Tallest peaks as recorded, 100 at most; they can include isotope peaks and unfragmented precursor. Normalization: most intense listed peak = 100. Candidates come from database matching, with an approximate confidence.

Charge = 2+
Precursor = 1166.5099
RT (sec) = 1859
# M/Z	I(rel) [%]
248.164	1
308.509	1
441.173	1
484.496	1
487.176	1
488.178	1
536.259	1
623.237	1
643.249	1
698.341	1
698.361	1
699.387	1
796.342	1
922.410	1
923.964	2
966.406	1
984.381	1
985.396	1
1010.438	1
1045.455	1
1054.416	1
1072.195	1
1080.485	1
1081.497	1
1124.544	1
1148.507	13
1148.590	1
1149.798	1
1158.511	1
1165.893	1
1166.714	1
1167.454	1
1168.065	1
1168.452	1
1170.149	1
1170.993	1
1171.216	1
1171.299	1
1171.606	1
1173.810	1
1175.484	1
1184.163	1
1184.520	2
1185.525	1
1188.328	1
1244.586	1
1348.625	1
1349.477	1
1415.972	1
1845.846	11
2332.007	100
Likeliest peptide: GDAAGDPGNQTSIPEDAEASGGSTK (prob. 0.60)
Interpreted peaks:
2332.01  prec
1148.51  y12
1845.85  y19
1184.52  b13
248.16  y2
1185.53  b13 iso1
922.41  y10
487.18  b6
623.24  b8-H2O
1348.63  y14
1054.42  b12-NH3
1080.49  y23++

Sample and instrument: The sample was taken from Bos taurus. The sample: strain: Holstein (donor dams); material: pooled embryos; setting: developed in vivo; time: blastocyst. The enzyme used for digestion was trypsin. Instrument: timsTOF Pro.